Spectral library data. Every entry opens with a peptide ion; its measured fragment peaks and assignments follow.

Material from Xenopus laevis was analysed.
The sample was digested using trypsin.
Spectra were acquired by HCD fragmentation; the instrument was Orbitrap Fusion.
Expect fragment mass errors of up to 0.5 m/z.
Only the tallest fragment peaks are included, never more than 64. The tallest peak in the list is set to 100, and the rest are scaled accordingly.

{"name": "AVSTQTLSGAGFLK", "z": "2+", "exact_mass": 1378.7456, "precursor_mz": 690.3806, "peak_mz": [143.0,893.4,679.3,171.0,894.4,792.4,1210.6,1209.6,592.3,680.2,1021.5,129.2,587.4,464.2,258.1,341.1,675.6,502.8,1004.5,147.0,185.1,552.4,1022.4,230.1,260.1,593.2,1122.6,1174.5,212.0,793.6,1005.5,301.2,244.1,130.0,240.1,1123.5,578.5,323.0,418.2,326.2,827.2,465.2,726.5,1191.6,359.1,866.8,875.5,879.7,706.5,469.2,366.4,487.2,727.9,402.2,1192.5,704.2,912.0,1061.0,1003.5,986.5,950.4,904.3,1105.5,948.0], "I": [100,92,79,73,68,55,44,41,36,34,33,31,27,26,25,25,24,24,23,23,22,22,21,20,20,19,18,17,16,16,16,15,15,15,15,14,14,11,11,11,11,10,10,10,10,10,10,9,9,9,8,8,8,8,8,8,7,7,7,7,6,6,6,5], "ion": ["a2","y9","y7","b2","y9 M+1","y8","","y12","y6","y7 M+1","y10","y1-H2O","","y4","b3","b4-H2O","","","y10-NH3","y1","","","y10 M+1","a3","y2","y6 M+1","y11","","","y8 M+1","y10-NH3 M+1","","","","b3-H2O","y11 M+1","","","","","","y4 M+1","","y12-H2O","b4","","y9-H2O","","","b5-H2O","","b5","","","","","","","y10-H2O","","","","y11-NH3",""]}
Posterior probability: 0.99

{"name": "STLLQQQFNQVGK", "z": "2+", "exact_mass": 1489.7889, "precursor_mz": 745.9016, "peak_mz": [284.1,302.1,204.1,129.0,1059.4,948.4,1077.5,728.3,1189.6,949.4,545.2,1076.4,303.1,242.1,820.3,1060.5,147.1,692.3,130.1,931.4,415.1,300.1,757.2,199.2,328.2,399.2,185.0,486.1,629.3,397.1,171.1,413.1,257.0,285.0,431.1,599.3,693.4,821.3,1190.6,776.5,717.2,484.3,582.3,240.2,560.3,698.3,804.2,487.2,646.2,913.3,617.1,517.2,1042.4,932.5,528.4,803.3,1058.5,930.5,859.5,802.5,1172.5,1102.2,1212.7,1303.6], "I": [100,38,35,31,30,30,28,27,27,27,26,26,24,22,21,21,20,17,16,16,16,16,15,15,14,14,14,14,14,14,13,13,13,13,13,13,13,12,12,12,12,11,11,11,10,10,10,10,9,9,9,9,9,8,8,8,8,7,7,7,6,6,5,5], "ion": ["b3-H2O","b3","y2","y1-H2O","y9-NH3","y8","","","y10","","y5","y9","y3","","y7","","y1","y6","","y8-NH3","b4","","","","","","","","","b4-H2O","","y4-H2O","","","y4","","","y7 M+1","y10 M+1","","","","","","","","","","","","","","b9-H2O","y8-NH3 M+1","","y7-NH3","y9-H2O","y8-H2O","","y7-H2O","y10-NH3","","",""]}
Posterior probability: 0.99

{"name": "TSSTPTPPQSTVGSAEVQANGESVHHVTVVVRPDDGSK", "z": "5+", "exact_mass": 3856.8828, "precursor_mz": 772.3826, "peak_mz": [1052.2,738.7,1016.6,1107.7,1053.0,959.7,739.4,1116.2,359.1,201.0,129.1,702.3,1108.5,705.0,394.7,1172.5,814.8,1043.9,147.1,323.1,1165.8,189.1,678.2,892.3,954.4,821.8,130.1,199.2,310.1,1085.4,345.1,557.1,575.2,1166.7,161.1,493.1,1017.3,906.6,288.0,1272.6,866.7,691.1,812.5,1230.3,291.1,520.9,919.4,962.1,640.1,880.4,1271.6,972.5,672.5,658.5,321.1,258.0,1409.3,416.2,608.3,534.1,282.2,406.2,554.9,539.2], "I": [100,98,88,82,67,60,51,43,39,36,36,36,36,36,35,33,33,32,31,30,30,29,29,27,27,25,25,24,23,21,21,20,20,19,19,19,19,19,18,18,18,18,16,16,16,16,16,15,15,15,15,15,14,14,14,14,13,13,13,13,13,13,13,12], "ion": ["y20++","","y19++","b23++","","y18++","","y21++","b4-H2O","","y1-H2O","","","y13++","","y11","","","y1","","y22++","b2","y19+++","y26+++","y9-H2O","","","","","b11","","","b6","","a2","","","","","","y16++","","","y23++","y3","","","b20-H2O++","","b9-NH3","y12","y9","","","","b3-H2O","","","","","","y4","",""]}
Posterior probability: 0.99

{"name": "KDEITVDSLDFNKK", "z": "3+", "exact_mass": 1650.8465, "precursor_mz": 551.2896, "peak_mz": [129.1,651.4,966.4,536.4,569.2,587.1,173.2,486.1,175.1,777.1,201.2,226.2,652.3,233.1,157.1,244.1,458.3,483.9,851.4,389.2,888.2,130.1,185.1,313.1,275.1,245.1,634.3,426.1,967.4,686.3,390.1,801.3,720.2,468.0,852.4,316.1,358.1,841.2,493.9,628.3,345.1,601.1,788.2,722.3,778.2,713.6,842.2,948.3,926.2,983.3,1166.4,1115.6,949.3,1070.9,1066.6,1002.4,1065.6,1125.4,1016.6,1048.4,1114.5,1196.1,1149.4,1248.8], "I": [100,86,53,48,46,39,37,32,32,30,30,30,30,29,29,28,26,26,26,25,25,25,25,24,24,23,23,23,23,22,21,21,20,20,20,19,19,18,17,17,17,16,16,15,15,15,14,9,9,8,8,8,7,7,6,6,5,5,5,5,4,4,4,4], "ion": ["y1-H2O","y5","y8","y4","b5-H2O","b5","","b4","","","","b2-H2O","y5 M+1","","","b2","","y8++","y7","y3","b8","","","","y2","","y5-NH3","y7++","y8 M+1","b6","","b7","","","","","","","","","a3","","","","","","","","","","y10","","","","","","y9","","","y9-NH3","","","",""]}
Posterior probability: 0.99